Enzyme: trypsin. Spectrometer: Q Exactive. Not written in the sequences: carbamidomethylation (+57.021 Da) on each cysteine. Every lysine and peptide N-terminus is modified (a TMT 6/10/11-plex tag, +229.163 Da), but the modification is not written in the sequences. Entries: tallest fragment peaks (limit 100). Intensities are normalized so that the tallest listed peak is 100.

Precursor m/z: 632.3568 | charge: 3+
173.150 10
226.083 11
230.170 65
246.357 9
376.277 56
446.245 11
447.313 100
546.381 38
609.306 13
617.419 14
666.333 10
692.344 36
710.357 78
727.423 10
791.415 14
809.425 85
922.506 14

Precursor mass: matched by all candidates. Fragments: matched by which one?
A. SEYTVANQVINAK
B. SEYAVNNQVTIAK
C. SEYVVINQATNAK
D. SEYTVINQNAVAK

D, SEYTVINQNAVAK. The b and y ions that match come to 6 for A, 4 for B, 4 for C and 9 for D.

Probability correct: 99%
Fragment ions: 230.170 cleaved tag; 376.277 y1; 446.245 b2; 447.313 y2; 546.381 y3; 609.306 b3; 617.419 y4; 692.344 b4-H2O; 710.357 b4; 791.415 b5-H2O; 809.425 b5; 922.506 b6